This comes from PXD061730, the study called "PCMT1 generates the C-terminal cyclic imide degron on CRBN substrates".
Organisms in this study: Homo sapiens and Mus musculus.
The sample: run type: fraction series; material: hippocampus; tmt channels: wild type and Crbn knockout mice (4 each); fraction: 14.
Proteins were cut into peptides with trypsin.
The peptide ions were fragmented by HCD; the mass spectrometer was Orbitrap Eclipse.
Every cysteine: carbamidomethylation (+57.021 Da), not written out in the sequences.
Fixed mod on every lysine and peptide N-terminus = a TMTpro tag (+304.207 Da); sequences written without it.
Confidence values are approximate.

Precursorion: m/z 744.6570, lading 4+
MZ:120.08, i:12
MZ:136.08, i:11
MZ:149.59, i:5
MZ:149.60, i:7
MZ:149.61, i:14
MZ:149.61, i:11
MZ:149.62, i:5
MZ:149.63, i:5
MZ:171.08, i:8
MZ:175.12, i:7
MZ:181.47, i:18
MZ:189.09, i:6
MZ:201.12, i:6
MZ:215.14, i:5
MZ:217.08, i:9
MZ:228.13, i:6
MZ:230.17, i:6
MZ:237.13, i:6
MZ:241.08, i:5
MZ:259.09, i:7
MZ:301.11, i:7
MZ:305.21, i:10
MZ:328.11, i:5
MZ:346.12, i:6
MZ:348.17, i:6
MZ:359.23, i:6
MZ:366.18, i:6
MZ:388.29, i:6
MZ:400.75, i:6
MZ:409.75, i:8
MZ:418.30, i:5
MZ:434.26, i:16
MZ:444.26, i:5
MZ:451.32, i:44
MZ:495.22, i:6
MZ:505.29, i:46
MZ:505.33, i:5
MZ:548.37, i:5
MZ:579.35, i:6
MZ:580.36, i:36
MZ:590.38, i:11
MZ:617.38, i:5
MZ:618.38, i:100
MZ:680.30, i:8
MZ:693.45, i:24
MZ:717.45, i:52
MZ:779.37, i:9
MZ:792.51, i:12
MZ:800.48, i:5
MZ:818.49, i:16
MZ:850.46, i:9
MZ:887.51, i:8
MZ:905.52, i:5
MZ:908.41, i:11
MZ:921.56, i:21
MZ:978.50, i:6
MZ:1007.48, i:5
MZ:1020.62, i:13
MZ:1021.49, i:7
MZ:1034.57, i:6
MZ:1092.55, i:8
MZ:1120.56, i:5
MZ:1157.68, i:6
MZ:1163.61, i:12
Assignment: EAIVTSEELGQDLEHVEVLQ[+0.9840]K [0.99]
Mods: deamidation on Q20 | Explained intensity: 73% | Order not shown by the fragments: G10-E14
What each peak is: 451.32: y1, 580.36: y2, 693.45: y3, 792.51: y4, 921.56: y5, 1020.62: y6, 1157.68: y7, 579.35: y7²⁺, 850.46: y12²⁺, 434.26: b1, 505.29: b2, 618.38: b3, 717.45: b4, 818.49: b5, 905.52: b6, 1034.57: b7, 1163.61: b8, 978.50: b15²⁺, 1092.55: b17²⁺, 800.48: b5-H2O, 887.51: b6-H2O, 590.38: a3, 171.08: int. TS-H2O, 189.09: int. TS, 201.12: int. VT, 217.08: int. SE, 237.13: int. HV, 241.08: int. EE-H2O, 259.09: int. EE, 301.11: int. GQD, 328.11: int. SEE-H2O, 346.12: int. SEE, 348.17: int. EHV-H2O, 366.18: int. EHV, 495.22: int. DLEH, 305.21: intact tag